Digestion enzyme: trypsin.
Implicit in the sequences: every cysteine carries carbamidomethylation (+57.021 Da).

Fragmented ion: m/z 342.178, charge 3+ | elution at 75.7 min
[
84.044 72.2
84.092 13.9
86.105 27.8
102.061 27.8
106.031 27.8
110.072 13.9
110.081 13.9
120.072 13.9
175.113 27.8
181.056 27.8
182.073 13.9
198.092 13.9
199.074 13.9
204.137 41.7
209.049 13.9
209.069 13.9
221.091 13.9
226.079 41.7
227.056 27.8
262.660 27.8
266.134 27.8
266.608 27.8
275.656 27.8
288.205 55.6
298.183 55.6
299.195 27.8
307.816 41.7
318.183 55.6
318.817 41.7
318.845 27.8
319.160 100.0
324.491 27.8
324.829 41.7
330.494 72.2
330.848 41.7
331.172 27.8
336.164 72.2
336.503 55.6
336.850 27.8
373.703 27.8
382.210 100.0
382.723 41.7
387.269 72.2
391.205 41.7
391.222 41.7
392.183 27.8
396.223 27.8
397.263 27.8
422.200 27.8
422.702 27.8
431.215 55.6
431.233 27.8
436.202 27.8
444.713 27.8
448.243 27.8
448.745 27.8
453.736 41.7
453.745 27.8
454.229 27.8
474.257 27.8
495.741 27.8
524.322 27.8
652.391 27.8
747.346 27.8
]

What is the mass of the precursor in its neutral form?
From (m/z − 1.00728) × 3 we get 1023.512 Da.

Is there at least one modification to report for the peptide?
None to report.

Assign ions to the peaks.
175.113: y1 +R | 288.205: y2 +L | 387.269: y3 +V | 524.322: y4 +H | 262.660: y4^2 | 652.391: y5 +Q | 391.222: y6^2 +E | 448.243: y7^2 +N | 318.183: y5-NH3^2 | 382.210: y6-H2O^2 | 226.079: b2-H2O | 336.164: p-H2O^3 | 336.503: p-NH3^3 | 84.044: E-H2O immonium | 110.072: H immonium | 448.745: y7^2 isotope

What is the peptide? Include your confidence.
ENEQHVLR (prob. 99%)